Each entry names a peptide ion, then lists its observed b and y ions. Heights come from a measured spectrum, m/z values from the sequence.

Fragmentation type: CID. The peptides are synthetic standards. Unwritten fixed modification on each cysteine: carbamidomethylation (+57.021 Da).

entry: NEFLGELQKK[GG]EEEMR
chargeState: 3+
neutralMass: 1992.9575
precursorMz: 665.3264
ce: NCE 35
Mz: [244.093, 306.159, 391.161, 435.202, 468.216, 504.245, 530.277, 532.264, 561.267, 564.245, 596.293, 651.346, 652.835, 690.309, 693.287, 715.867, 717.356, 745.867, 780.389, 802.409, 803.393, 844.910, 875.943, 910.430, 931.452, 935.425, 940.465]
intensity: [13, 7, 31, 3, 2, 7, 1, 8, 1, 7, 6, 5, 6, 2, 8, 3, 6, 71, 2, 41, 56, 7, 100, 3, 3, 2, 5]
assignment: ["b2", "y2", "b3", "y3", "y6^2", "b4", "b9^2", "y7^2", "b5", "y4", "y8^2", "b10^2", "y9^2", "b6", "y5", "b11^2", "y10^2", "y11^2", "b12^2", "y12^2", "b7", "b13^2", "y13^2", "b14^2", "b8", "y6", "y14^2"]

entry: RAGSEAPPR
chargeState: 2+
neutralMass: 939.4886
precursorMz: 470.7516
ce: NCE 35
Mz: [175.119, 220.634, 228.146, 251.124, 272.172, 285.167, 286.643, 328.672, 335.169, 357.182, 369.224, 372.199, 383.696, 392.701, 440.262, 501.242, 569.304, 572.279, 669.331, 713.358, 766.384, 784.395]
intensity: [9, 1, 2, 3, 9, 3, 1, 6, 3, 3, 17, 12, 12, 57, 100, 85, 8, 74, 4, 11, 10, 27]
assignment: ["y1", "y4^2", "b2", "b5^2", "y2", "b3", "b6^2", "y6^2", "b7^2", "y7^2", "y3", "b4", "b8^2", "y8^2", "y4", "b5", "y5", "b6", "b7", "y7", "b8", "y8"]

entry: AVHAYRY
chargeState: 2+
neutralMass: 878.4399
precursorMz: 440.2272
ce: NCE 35
Mz: [182.081, 308.172, 349.690, 355.174, 379.209, 404.709, 501.246, 572.283, 709.342]
intensity: [1, 10, 6, 100, 4, 4, 9, 22, 8]
assignment: ["y1", "b3", "b6^2", "y5^2", "b4", "y6^2", "y3", "y4", "y5"]

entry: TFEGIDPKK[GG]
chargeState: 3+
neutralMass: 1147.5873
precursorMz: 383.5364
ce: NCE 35
Mz: [243.655, 249.123, 261.156, 301.169, 357.711, 389.251, 435.187, 450.743, 486.303, 524.277, 548.271, 601.330, 663.298, 714.414, 771.436]
intensity: [74, 65, 12, 24, 4, 3, 12, 100, 69, 11, 12, 24, 13, 1, 2]
assignment: ["y3^2", "b2", "y1", "y4^2", "y5^2", "y2", "b4", "y7^2", "y3", "y8^2", "b5", "y4", "b6", "y5", "y6"]

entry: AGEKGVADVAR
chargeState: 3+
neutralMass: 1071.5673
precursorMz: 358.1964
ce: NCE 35
Mz: [129.066, 173.116, 175.119, 222.116, 230.629, 246.156, 258.108, 266.148, 271.650, 307.169, 315.682, 344.193, 345.224, 364.682, 386.203, 408.240, 414.217, 443.225, 449.735, 460.251, 472.762, 501.272, 531.289, 542.293, 613.330, 728.357]
intensity: [14, 11, 11, 3, 24, 100, 67, 46, 10, 54, 7, 14, 73, 20, 4, 16, 27, 9, 4, 99, 69, 93, 29, 69, 26, 30]
assignment: ["b2", "y3^2", "y1", "b5^2", "y4^2", "y2", "b3", "y5^2", "b6^2", "b7^2", "y6^2", "y7^2", "y3", "b8^2", "b4", "y8^2", "b9^2", "b5", "b10^2", "y4", "y9^2", "y10^2", "y5", "b6", "b7", "b8"]